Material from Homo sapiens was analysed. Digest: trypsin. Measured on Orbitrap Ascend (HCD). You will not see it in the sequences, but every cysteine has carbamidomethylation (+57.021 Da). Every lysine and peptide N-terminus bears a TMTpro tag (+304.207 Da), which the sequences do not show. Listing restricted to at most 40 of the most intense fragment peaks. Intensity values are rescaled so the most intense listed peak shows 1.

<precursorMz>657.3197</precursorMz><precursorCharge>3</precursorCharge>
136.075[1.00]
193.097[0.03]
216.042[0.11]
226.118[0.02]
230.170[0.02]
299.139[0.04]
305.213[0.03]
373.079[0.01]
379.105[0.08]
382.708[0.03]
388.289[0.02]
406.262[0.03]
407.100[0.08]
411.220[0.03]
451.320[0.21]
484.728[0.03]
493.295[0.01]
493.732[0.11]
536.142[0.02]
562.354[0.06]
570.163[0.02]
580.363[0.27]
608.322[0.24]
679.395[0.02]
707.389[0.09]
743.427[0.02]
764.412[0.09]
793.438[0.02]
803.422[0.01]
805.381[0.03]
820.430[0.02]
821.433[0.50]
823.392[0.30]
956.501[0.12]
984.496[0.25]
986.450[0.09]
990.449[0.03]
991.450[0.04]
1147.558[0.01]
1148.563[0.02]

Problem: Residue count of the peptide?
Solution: Length: 11 residues.

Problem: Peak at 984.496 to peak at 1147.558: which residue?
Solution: The peaks are 163.062 apart, matching tyrosine (Y) with residue mass 163.063.

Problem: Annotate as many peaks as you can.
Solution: 451.320 = y1; 580.363 = y2; 823.392 = y3; 986.450 = y4; 493.732 = y4++; 406.262 = b1; 493.295 = b2; 608.322 = b3; 707.389 = b4; 764.412 = b5; 821.433 = b6; 984.496 = b7; 1147.558 = b8; 562.354 = y2-H2O; 805.381 = y3-H2O; 484.728 = y4-H2O++; 803.422 = b6-H2O; 679.395 = a4; 793.438 = a6; 956.501 = a7; 373.079 = int. Y[Phospho]E; 379.105 = int. YY[Phospho]-CO; 407.100 = int. YY[Phospho]; 536.142 = int. YY[Phospho]E; 570.163 = int. YYY[Phospho]; 136.075 = immonium Y; 216.042 = immonium Y(ph); 305.213 = cleaved tag; 1148.563 = b8 isotope

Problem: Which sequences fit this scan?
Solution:
1) TSDVGGYYY[Phospho]EK, probability 0.99

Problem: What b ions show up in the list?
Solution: b1, b2, b3, b4, b5, b6, b7 and b8.

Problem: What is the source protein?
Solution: Microtubule-associated protein 1B (MAP1B, P46821), residues 1898 to 1908.